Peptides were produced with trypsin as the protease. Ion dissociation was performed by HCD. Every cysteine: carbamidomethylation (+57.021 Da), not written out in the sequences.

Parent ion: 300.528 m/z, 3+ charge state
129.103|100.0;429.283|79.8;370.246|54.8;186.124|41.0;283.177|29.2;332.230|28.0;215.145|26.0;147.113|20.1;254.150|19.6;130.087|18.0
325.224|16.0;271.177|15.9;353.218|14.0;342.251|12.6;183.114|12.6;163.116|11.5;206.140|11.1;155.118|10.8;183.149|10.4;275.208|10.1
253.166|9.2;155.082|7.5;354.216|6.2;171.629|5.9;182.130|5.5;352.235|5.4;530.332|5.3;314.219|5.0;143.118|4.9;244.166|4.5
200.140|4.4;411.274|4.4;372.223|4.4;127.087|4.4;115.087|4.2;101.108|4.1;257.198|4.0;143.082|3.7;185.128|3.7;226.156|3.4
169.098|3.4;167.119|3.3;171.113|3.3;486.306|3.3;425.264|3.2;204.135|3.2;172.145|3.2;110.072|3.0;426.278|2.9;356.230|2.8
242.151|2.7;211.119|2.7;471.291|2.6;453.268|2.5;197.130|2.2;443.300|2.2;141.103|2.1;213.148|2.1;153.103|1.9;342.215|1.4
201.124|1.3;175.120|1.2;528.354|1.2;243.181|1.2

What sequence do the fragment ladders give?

Precursor neutral mass is 898.562 Da (m/z 300.528, charge state 3+).

In the y series, reading runs from the C-terminus and begins at water plus a proton (19.018):
y1 147.113: +128.095 = K
y2 275.208: +128.095 = K
y3 332.230: +57.022 = G
y4 429.283: +97.053 = P
y5 530.332: +101.049 = T
Delta mass, final y ion to intact peptide (MH+): 369.24 = a gap of unknown composition

The b-ion series, read from the N-terminus, with a start of 1.007 (one proton):
b2 200.140: +199.133 = a gap that could be A + K
b3 271.177: +71.037 = A
b4 370.246: +99.069 = V
b5 471.291: +101.045 = T

Sequence with mass gaps: [gap 199.133]AVTPGKK.

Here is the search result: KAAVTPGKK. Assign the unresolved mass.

199.133: KA, 199.132 by calculation
The whole peptide comes to 898.560 Da, against 898.562 measured.

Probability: 99%
Identified fragments: 101.108 is a1 | 115.087 is internal AA-CO | 127.087 is b3-H2O^2 | 129.103 is y1-H2O | 130.087 is y1-NH3 | 143.082 is internal AA | 143.118 is internal AV-CO | 147.113 is y1 | 155.082 is internal PG | 171.113 is internal AV | 172.145 is a2 | 182.130 is b2-H2O | 183.114 is b2-NH3 | 186.124 is internal GK | 200.140 is b2 | 201.124 is internal VT | 215.145 is y4^2 | 242.151 is internal AAV | 243.181 is a3 | 253.166 is b3-H2O | 254.150 is b3-NH3 | 257.198 is y2-H2O | 271.177 is b3 | 275.208 is y2 | 283.177 is internal PGK | 314.219 is y3-H2O | 332.230 is y3 | 342.251 is a4 | 352.235 is b4-H2O | 353.218 is b4-NH3 | 370.246 is b4 | 411.274 is y4-H2O | 429.283 is y4 | 443.300 is a5 | 471.291 is b5 | 530.332 is y5